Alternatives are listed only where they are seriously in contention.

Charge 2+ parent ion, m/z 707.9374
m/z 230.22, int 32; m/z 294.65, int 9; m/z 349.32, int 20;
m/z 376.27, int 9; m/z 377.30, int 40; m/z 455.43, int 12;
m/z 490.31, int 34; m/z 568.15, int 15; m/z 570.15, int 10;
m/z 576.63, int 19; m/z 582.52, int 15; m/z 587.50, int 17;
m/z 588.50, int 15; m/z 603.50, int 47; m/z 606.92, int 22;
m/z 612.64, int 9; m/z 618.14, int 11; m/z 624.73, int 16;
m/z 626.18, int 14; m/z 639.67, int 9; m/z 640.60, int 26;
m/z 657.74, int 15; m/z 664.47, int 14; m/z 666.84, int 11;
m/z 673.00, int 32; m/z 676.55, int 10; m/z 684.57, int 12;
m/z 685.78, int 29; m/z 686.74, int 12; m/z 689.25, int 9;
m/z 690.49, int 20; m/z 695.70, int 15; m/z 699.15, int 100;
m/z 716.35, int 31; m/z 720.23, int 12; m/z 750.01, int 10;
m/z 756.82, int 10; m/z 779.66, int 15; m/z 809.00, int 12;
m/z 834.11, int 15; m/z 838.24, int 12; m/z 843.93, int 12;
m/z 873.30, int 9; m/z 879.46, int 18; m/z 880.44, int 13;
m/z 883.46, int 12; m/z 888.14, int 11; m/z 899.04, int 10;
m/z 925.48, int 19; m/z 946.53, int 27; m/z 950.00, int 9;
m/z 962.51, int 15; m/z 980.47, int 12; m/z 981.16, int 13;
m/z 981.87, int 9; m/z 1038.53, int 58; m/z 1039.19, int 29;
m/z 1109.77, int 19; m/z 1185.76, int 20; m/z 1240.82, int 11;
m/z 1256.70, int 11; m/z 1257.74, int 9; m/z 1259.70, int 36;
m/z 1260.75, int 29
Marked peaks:
| m/z | ion |
|---|---|
| 925.48 | y7 |
| 1038.53 | y8 +L |
| 377.30 | b1 +(tmt)-F |
| 490.31 | b2 +L |
| 603.50 | b3 +L |
| 716.35 | b4 +L |
| 879.46 | b5 +Y |
| 980.47 | b6 +T |
| 1240.82 | b8 +FL |
| 962.51 | b6-H2O |
| 880.44 | b5 iso1 |
Possible sequences:
1. (tmt)-FLLLYTFLR (confidence 99%)
Elemental formula: C69[13C]4H112N13[15N]O14
Explained intensity: 25%
Source protein: ATP-dependent RNA helicase (PAPYR_11923, A0ABQ8U2U5)
Order taken from the database: F7-L8

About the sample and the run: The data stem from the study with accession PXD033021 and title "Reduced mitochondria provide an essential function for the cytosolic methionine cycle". Sample source (organism): Paratrimastix pyriformis. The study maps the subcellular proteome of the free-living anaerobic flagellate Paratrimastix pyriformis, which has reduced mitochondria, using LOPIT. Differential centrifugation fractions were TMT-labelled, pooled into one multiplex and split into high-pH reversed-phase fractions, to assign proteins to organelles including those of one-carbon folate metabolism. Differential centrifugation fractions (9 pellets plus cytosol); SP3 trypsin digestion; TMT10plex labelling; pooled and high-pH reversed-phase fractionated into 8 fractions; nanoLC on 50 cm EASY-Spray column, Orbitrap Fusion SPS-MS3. Sample conditions: material: cells; tmt channels: differential centrifugation subcellular fractions (LOPIT). The peptides come from proteins digested with trypsin. The peptide ions were fragmented by CID; the mass spectrometer was Orbitrap Fusion. Expect fragment mass errors of up to 0.5 m/z.